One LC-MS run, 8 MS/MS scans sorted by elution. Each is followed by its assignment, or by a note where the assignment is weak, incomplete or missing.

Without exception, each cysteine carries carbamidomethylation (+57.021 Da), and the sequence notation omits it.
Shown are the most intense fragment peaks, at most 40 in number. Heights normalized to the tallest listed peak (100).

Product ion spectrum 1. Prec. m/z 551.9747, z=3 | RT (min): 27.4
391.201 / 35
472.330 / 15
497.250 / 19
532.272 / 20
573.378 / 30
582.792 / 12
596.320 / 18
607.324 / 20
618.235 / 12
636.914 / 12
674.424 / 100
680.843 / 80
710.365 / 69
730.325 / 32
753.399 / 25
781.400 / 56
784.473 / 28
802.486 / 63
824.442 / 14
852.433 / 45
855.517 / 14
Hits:
- RPENVNAAQTTLLAR, probability 99%
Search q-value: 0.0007; Protein: Fructose-bisphosphate aldolase 2, chloroplastic (FBA2, Q944G9); Location: 352-366; Specificity: one end was not made by the enzyme
Assignments:
391.201 / 35 <b7²⁺>
472.330 / 15 <y4>
497.250 / 19 <b4>
532.272 / 20 <b10-H2O²⁺>
573.378 / 30 <y5>
582.792 / 12 <b11-H2O²⁺>
596.320 / 18 <b5>
607.324 / 20 <unassigned>
618.235 / 12 <unassigned>
636.914 / 12 <unassigned>
674.424 / 100 <y6>
680.843 / 80 <unassigned>
710.365 / 69 <b6>
730.325 / 32 <unassigned>
753.399 / 25 <unassigned>
781.400 / 56 <b7>
784.473 / 28 <y7-H2O>
802.486 / 63 <y7>
824.442 / 14 <a8>
852.433 / 45 <b8>
855.517 / 14 <y8-H2O>

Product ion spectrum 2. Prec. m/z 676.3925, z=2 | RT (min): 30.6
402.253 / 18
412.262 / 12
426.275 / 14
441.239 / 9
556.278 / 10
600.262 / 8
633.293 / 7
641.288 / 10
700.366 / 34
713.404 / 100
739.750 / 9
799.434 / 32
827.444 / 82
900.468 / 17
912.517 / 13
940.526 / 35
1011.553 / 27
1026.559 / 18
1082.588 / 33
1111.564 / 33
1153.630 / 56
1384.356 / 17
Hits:
- VVAAALNPVDAK(fo)R, probability 90%
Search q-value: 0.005; Protein: NADPH-dependent alkenal/one oxidoreductase, chloroplastic (AOR, Q9ZUC1); Location: 112-124
Assignments:
402.253 / 18 <y3>
412.262 / 12 <b5>
426.275 / 14 <unassigned>
441.239 / 9 <unassigned>
556.278 / 10 <unassigned>
600.262 / 8 <unassigned>
633.293 / 7 <unassigned>
641.288 / 10 <unassigned>
700.366 / 34 <unassigned>
713.404 / 100 <y6>
739.750 / 9 <unassigned>
799.434 / 32 <unassigned>
827.444 / 82 <y7>
900.468 / 17 <unassigned>
912.517 / 13 <unassigned>
940.526 / 35 <y8>
1011.553 / 27 <y9>
1026.559 / 18 <unassigned>
1082.588 / 33 <y10>
1111.564 / 33 <unassigned>
1153.630 / 56 <y11>
1384.356 / 17 <unassigned>

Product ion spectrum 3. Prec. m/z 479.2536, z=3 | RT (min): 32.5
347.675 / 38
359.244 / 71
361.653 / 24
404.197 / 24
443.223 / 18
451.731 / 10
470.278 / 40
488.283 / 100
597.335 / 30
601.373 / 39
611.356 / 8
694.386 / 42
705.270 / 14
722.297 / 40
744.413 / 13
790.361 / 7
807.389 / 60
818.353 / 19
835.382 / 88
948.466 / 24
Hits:
- KVEDPELLEAIR, carrying an aluminium ion in place of three protons (+23.958 Da) at an undetermined site, probability 40%
Assignments:
347.675 / 38 <unassigned>
359.244 / 71 <y3>
361.653 / 24 <b6²⁺>
404.197 / 24 <unassigned>
443.223 / 18 <unassigned>
451.731 / 10 <unassigned>
470.278 / 40 <y4-H2O>
488.283 / 100 <y4>
597.335 / 30 <unassigned>
601.373 / 39 <y5>
611.356 / 8 <unassigned>
694.386 / 42 <unassigned>
705.270 / 14 <b6-NH3>
722.297 / 40 <b6>
744.413 / 13 <unassigned>
790.361 / 7 <unassigned>
807.389 / 60 <a7>
818.353 / 19 <b7-NH3>
835.382 / 88 <b7>
948.466 / 24 <b8>

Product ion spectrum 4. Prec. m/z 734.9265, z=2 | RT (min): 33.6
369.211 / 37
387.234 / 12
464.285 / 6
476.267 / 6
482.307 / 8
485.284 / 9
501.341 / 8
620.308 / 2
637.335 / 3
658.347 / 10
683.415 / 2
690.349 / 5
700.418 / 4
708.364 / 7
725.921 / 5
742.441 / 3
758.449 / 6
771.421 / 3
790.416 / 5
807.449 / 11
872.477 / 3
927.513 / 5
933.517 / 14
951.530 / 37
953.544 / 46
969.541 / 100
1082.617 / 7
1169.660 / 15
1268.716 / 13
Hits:
- TVVSIPNGP(ox)SALAVK, probability 70%
Assignments:
369.211 / 37 <b4-H2O>
387.234 / 12 <unassigned>
464.285 / 6 <unassigned>
476.267 / 6 <y10-H2O²⁺>
482.307 / 8 <b5-H2O>
485.284 / 9 <unassigned>
501.341 / 8 <y5>
620.308 / 2 <unassigned>
637.335 / 3 <unassigned>
658.347 / 10 <unassigned>
683.415 / 2 <y7-H2O>
690.349 / 5 <unassigned>
700.418 / 4 <unassigned>
708.364 / 7 <unassigned>
725.921 / 5 <precursor-H2O²⁺>
742.441 / 3 <unassigned>
758.449 / 6 <y8>
771.421 / 3 <unassigned>
790.416 / 5 <unassigned>
807.449 / 11 <unassigned>
872.477 / 3 <y9>
927.513 / 5 <unassigned>
933.517 / 14 <unassigned>
951.530 / 37 <y10-H2O>
953.544 / 46 <unassigned>
969.541 / 100 <y10>
1082.617 / 7 <y11>
1169.660 / 15 <y12>
1268.716 / 13 <y13>

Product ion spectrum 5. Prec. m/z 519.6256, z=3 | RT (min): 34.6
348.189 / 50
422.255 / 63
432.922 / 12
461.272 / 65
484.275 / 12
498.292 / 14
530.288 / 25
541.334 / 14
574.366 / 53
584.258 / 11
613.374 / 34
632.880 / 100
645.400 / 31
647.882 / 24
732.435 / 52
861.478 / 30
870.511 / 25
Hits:
- VIGVEPTESAILSGGK, probability 90%
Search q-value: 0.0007; Protein: Cysteine synthase, chloroplastic/chromoplastic (OASB, P47999); Location: 272-287
Assignments:
348.189 / 50 <y4>
422.255 / 63 <unassigned>
432.922 / 12 <unassigned>
461.272 / 65 <y5>
484.275 / 12 <unassigned>
498.292 / 14 <b5>
530.288 / 25 <y11²⁺>
541.334 / 14 <unassigned>
574.366 / 53 <y6>
584.258 / 11 <unassigned>
613.374 / 34 <unassigned>
632.880 / 100 <unassigned>
645.400 / 31 <y7>
647.882 / 24 <unassigned>
732.435 / 52 <y8>
861.478 / 30 <y9>
870.511 / 25 <unassigned>

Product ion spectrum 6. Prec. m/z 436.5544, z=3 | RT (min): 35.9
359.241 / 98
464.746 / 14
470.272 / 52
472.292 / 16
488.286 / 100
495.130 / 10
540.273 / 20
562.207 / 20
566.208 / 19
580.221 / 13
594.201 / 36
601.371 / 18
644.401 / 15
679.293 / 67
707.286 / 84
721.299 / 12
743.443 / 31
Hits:
- VEDPELLEAIR plus an aluminium ion in place of three protons (+23.958 Da), site not determined, probability 90%
Assignments:
359.241 / 98 <y3>
464.746 / 14 <unassigned>
470.272 / 52 <y4-H2O>
472.292 / 16 <unassigned>
488.286 / 100 <y4>
495.130 / 10 <internal-ED(al)PE>
540.273 / 20 <y9²⁺>
562.207 / 20 <unassigned>
566.208 / 19 <a5>
580.221 / 13 <unassigned>
594.201 / 36 <b5>
601.371 / 18 <y5>
644.401 / 15 <unassigned>
679.293 / 67 <a6>
707.286 / 84 <b6>
721.299 / 12 <unassigned>
743.443 / 31 <unassigned>

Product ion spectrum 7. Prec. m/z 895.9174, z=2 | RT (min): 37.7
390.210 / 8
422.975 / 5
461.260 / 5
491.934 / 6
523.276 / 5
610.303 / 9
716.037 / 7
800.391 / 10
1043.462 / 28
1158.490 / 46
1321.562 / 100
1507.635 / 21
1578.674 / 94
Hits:
- VIAWYDNEW(kyn)GYSQR, probability 85%
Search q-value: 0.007
Assignments:
390.210 / 8 <y3>
422.975 / 5 <unassigned>
461.260 / 5 <unassigned>
491.934 / 6 <unassigned>
523.276 / 5 <unassigned>
610.303 / 9 <y5>
716.037 / 7 <unassigned>
800.391 / 10 <unassigned>
1043.462 / 28 <y8>
1158.490 / 46 <y9>
1321.562 / 100 <y10>
1507.635 / 21 <y11>
1578.674 / 94 <y12>

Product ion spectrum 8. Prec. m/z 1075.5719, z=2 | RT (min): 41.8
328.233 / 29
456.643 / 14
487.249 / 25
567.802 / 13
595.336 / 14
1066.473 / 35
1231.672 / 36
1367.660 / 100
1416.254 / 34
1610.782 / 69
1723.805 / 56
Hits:
- TLLVLSGVTSISM(diox)LESPENK, probability 35%
Assignments:
328.233 / 29 <unassigned>
456.643 / 14 <unassigned>
487.249 / 25 <y4>
567.802 / 13 <unassigned>
595.336 / 14 <unassigned>
1066.473 / 35 <y9>
1231.672 / 36 <unassigned>
1367.660 / 100 <y12>
1416.254 / 34 <unassigned>
1610.782 / 69 <y15>
1723.805 / 56 <unassigned>

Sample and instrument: Organism of origin: Arabidopsis thaliana. Thylakoids pelleted from leaf homogenate; plastoglobules released by sonication and floated on sucrose, lyophilized; SDS-PAGE, lanes cut into 7 or 9 slices, in-gel trypsin digestion; label-free nano-LC-MS/MS on Q Exactive. Sample details: strain: Col-0; time: 2.5 weeks growth; medium: soil, 16 hour photoperiod. Enzyme: trypsin. Mass spectrometer used: Q Exactive.